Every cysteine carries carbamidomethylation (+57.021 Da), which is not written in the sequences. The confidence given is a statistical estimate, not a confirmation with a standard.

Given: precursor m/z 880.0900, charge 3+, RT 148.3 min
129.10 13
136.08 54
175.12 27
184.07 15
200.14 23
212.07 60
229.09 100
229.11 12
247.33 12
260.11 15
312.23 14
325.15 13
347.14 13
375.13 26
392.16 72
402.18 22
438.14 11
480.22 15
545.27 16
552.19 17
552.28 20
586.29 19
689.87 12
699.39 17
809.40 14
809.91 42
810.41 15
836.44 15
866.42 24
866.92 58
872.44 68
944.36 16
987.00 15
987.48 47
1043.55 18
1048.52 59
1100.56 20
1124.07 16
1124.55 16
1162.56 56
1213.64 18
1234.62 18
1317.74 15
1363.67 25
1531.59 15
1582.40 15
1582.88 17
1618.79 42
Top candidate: NNYCLQINPASSINPDHLTYFR via the M+1 peak
Match confidence: good, 90%
Mods: only the fixed ones; Formula: C116H173N33O36S; Organism: Homo sapiens; Measured neutral mass: 2637.248 Da (M+1 peak); Residues the ladder does not order: Q6-I7, P9-I13, P15-D16, T19-F21
Assignments: 175.12 y1; 586.29 y4; 699.39 y5; 836.44 y6; 1048.52 y8; 1162.56 y9; 809.40 y14^2+; 866.42 y15^2+; 987.00 y17^2+; 1043.55 y18^2+; 229.09 b2; 392.16 b3; 552.19 b4; 212.07 b2-17; 375.13 b3-17; 402.18 internal CLQ; 136.08 Y immonium; 866.92 y15^2+ M+1

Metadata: Sample organism: Homo sapiens. Proteins were proteolysed with trypsin. Ions fragmented via HCD.